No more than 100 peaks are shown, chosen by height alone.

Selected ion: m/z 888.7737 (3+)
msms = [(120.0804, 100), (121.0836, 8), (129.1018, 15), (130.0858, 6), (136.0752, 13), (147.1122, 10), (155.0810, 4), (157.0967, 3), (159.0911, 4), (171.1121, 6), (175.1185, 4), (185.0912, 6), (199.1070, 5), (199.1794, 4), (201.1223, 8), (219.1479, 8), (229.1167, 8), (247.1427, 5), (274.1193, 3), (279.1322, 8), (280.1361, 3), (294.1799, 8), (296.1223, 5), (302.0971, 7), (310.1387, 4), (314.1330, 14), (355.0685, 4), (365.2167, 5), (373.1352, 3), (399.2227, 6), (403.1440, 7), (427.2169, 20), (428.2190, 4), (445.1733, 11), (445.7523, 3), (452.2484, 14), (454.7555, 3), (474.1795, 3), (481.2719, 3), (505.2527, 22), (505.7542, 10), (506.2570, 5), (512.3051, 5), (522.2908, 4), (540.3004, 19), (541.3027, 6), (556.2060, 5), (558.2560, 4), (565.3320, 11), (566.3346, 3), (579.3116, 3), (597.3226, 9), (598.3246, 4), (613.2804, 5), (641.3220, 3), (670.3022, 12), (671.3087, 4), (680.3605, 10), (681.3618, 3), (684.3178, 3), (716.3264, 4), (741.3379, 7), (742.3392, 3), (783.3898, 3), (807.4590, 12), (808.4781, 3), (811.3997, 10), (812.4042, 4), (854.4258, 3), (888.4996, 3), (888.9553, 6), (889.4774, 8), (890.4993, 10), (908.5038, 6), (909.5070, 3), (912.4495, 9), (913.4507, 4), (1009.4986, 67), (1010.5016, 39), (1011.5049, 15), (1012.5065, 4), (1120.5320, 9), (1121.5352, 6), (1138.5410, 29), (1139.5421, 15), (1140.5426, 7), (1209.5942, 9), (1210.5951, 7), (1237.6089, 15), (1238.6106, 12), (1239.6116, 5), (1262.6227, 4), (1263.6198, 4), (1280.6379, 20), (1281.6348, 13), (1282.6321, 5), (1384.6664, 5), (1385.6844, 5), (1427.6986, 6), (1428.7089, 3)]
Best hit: PSEILGPLTADDAFVEPTMDLSAFK
Conf.: very high
Modifications: none; Elemental formula: C120H186N26O40S; Monoisotopic mass: 2663.3040 Da; Bonds covered: 20 of 24; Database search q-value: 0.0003; Precursor neutral mass: 2663.299 Da; Specificity: one end was not made by the enzyme; Order taken from the database: P1-S2, P7-L8, A10-D12
Explained peaks: imm F at 120.0804, imm F 13C at 121.0836, y(1)-H2O at 129.1018, y(1)-NH3 at 130.0858, y(1) at 147.1122, int. GP at 155.0810, a(2) at 157.0967, int. LG at 171.1121, b(2) at 185.0912, int. PT at 199.1070, int. LS at 201.1223, int. FV-CO at 219.1479, int. VE at 229.1167, int. FV at 247.1427, y(2) at 294.1799, b(3)-H2O at 296.1223, int. ADD at 302.0971, b(3) at 314.1330, y(3) at 365.2167, int. ADDA at 373.1352, a(4) at 399.2227, int. TADD at 403.1440, b(4) at 427.2169, b(4) 13C at 428.2190, int. PTMD at 445.1733, y(4) at 452.2484, y(9)++ at 505.2527, y(9)++ 13C at 505.7542, y(9)++ 13C2 at 506.2570, a(5) at 512.3051, b(5)-H2O at 522.2908, b(5) at 540.3004, b(5) 13C at 541.3027, int. PTMDL at 558.2560, y(5) at 565.3320, y(5) 13C at 566.3346, b(6)-H2O at 579.3116, b(6) at 597.3226, b(6) 13C at 598.3246, int. PLTADD at 613.2804, y(6) at 680.3605, y(6) 13C at 681.3618, b(8) at 807.4590, y(7) at 811.3997, y(7) 13C at 812.4042, b(9)-H2O at 890.4993, b(9) at 908.5038, b(9) 13C at 909.5070, y(8) at 912.4495, y(8) 13C at 913.4507, y(9) at 1009.4986, y(9) 13C at 1010.5016, y(9) 13C2 at 1011.5049, y(9) 13C3 at 1012.5065, y(10)-H2O at 1120.5320, y(10)-H2O 13C at 1121.5352, y(10) at 1138.5410, y(10) 13C at 1139.5421, y(10) 13C2 at 1140.5426, b(12) at 1209.5942, b(12) 13C at 1210.5951, y(11) at 1237.6089, y(11) 13C at 1238.6106, y(11) 13C2 at 1239.6116, b(13)-H2O at 1262.6227, b(13)-H2O 13C at 1263.6198, b(13) at 1280.6379, b(13) 13C at 1281.6348, b(13) 13C2 at 1282.6321, y(12) at 1384.6664, b(14) at 1427.6986, b(14) 13C at 1428.7089

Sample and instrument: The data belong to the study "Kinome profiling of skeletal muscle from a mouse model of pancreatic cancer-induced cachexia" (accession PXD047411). In terms of species, the sample is from Mus musculus. Sample details: strain: C57BL/6J; material: quadriceps muscle; extract: multiplexed kinase inhibitor bead enrichment. Protease for the digest: trypsin. Fragmentation by HCD; spectra measured on Q Exactive HF.